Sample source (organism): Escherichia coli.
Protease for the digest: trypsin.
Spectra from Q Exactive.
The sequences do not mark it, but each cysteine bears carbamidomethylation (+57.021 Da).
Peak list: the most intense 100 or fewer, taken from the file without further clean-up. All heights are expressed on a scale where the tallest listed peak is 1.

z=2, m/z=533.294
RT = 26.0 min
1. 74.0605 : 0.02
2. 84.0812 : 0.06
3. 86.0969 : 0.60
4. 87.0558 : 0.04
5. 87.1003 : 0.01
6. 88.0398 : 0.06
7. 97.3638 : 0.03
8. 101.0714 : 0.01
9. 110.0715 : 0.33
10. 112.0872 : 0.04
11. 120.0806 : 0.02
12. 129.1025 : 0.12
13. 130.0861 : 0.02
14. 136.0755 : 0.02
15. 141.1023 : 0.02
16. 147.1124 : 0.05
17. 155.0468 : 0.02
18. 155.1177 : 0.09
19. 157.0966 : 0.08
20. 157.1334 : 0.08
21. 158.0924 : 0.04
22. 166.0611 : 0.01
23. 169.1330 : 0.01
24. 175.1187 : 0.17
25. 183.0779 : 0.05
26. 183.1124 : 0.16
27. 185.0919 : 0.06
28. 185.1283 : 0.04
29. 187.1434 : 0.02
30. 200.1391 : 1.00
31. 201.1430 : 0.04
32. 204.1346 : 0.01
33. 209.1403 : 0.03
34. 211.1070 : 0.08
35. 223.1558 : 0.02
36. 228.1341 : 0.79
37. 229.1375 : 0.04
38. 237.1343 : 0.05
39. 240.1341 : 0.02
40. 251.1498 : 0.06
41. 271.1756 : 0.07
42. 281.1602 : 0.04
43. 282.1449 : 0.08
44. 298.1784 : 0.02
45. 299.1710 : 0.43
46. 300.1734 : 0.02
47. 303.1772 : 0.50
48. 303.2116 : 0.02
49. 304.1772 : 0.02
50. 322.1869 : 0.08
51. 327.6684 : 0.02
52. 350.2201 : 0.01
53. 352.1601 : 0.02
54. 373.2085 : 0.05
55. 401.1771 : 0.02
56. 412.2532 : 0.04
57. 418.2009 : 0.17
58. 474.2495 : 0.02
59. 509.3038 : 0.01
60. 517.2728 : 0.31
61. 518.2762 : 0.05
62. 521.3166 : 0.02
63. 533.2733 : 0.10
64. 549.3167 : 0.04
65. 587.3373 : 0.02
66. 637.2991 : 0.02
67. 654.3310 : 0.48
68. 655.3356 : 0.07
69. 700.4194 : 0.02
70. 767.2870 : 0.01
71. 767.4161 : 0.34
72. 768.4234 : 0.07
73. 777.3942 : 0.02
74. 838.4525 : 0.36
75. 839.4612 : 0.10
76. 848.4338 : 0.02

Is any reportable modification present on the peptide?
No.

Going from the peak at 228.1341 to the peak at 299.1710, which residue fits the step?
gap=71.0369; residue=alanine (A); residue mass=71.0371

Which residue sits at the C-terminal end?
The residue is arginine (R).

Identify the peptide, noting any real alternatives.
1) NLALHVDGAR | 0.99

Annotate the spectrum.
86.0969 -> Imm-L/I; 87.0558 -> a1; 87.1003 -> Imm-L/I M+1; 88.0398 -> Imm-D; 110.0715 -> Imm-H; 112.0872 -> Imm-R-NH3; 157.1334 -> int. LA-CO; 158.0924 -> y1-NH3; 175.1187 -> y1; 185.1283 -> int. LA; 200.1391 -> a2; 201.1430 -> a2 M+1; 209.1403 -> int. HV-CO; 211.1070 -> b2-NH3; 223.1558 -> int. LH-CO; 228.1341 -> b2; 229.1375 -> b2 M+1; 237.1343 -> int. HV; 251.1498 -> int. LH; 271.1756 -> a3; 281.1602 -> b3-H2O; 282.1449 -> b3-NH3; 299.1710 -> b3; 300.1734 -> b3 M+1; 303.1772 -> y3; 304.1772 -> y3 M+1; 322.1869 -> int. ALH; 327.6684 -> y6 2+; 350.2201 -> int. LHV; 352.1601 -> int. HVD; 401.1771 -> y4-NH3; 412.2532 -> b4; 418.2009 -> y4; 517.2728 -> y5; 518.2762 -> y5 M+1; 521.3166 -> a5; 549.3167 -> b5; 637.2991 -> y6-NH3; 654.3310 -> y6; 655.3356 -> y6 M+1; 767.4161 -> y7; 768.4234 -> y7 M+1; 838.4525 -> y8; 839.4612 -> y8 M+1

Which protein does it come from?
Low specificity L-threonine aldolase (ltaE, P58319), residues 160 to 169.